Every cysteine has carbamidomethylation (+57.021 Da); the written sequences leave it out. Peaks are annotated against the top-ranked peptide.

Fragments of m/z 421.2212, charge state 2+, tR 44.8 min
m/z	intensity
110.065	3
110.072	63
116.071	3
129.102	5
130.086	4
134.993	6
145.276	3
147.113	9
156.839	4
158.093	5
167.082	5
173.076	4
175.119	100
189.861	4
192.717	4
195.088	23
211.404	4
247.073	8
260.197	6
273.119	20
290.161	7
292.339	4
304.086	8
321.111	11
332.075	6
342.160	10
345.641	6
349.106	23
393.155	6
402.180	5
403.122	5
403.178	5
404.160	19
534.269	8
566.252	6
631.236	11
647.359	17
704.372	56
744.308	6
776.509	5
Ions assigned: 175.119 y_1 +R | 534.269 y_4 +IMD | 647.359 y_5 +L | 704.372 y_6 +G | 195.088 b_2 +HG | 158.093 y_1-17 | 273.119 y_2-17 | 403.178 y_3-18 | 404.160 y_3-17 | 290.161 b_3-18 | 247.073 int(MD) | 110.072 Imm-H
What it could be:
#1 HGLIMDR, 95%
Modifications: none | Molecular formula: C35H60N12O10S | Error: +0.3 ppm | Share of listed intensity explained: 66% | Backbone bonds with an ion: 4 of 6 | Protein match: Hypoxanthine-guanine phosphoribosyltransferase (HPRT1, P00492) | Organism: Homo sapiens | Precursor neutral mass: 840.428 Da | Order not fixed by the main ion series: I4-D6

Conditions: Source species: Homo sapiens. Fragmentation by HCD.